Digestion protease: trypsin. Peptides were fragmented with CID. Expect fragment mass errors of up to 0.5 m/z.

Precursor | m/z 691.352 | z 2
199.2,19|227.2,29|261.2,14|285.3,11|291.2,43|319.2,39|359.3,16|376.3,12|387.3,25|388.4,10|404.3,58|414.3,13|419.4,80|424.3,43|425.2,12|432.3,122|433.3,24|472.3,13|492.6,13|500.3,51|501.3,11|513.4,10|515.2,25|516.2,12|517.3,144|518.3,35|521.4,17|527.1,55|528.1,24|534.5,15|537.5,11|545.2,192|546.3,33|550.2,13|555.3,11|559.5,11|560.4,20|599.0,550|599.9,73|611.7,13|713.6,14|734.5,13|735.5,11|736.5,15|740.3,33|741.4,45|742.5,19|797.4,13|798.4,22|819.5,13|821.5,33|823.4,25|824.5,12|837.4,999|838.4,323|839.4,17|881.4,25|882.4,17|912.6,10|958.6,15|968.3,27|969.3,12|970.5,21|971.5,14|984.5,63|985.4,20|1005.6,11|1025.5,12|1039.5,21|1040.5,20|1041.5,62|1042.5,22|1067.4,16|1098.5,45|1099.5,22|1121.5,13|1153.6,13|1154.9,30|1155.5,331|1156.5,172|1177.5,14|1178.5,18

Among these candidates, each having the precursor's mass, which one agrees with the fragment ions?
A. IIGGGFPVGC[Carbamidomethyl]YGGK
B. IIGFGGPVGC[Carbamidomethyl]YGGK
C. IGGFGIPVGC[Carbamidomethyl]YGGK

A fits best. The counts of b and y ions that match are 19 for A, 15 for B and 13 for C.

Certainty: very high, 99%
Marked peaks:
  227.2 b2
  419.4 y8²⁺
  424.3 y4
  425.2 y4 13C
  517.3 a6
  545.2 b6
  546.3 b6 13C
  740.3 y7
  741.4 b8
  742.5 b8 13C
  798.4 b9
  837.4 y8
  838.4 y8 13C
  984.5 y9
  985.4 y9 13C
  1041.5 y10
  1042.5 y10 13C
  1098.5 y11
  1099.5 y11 13C
  1155.5 y12
  1156.5 y12 13C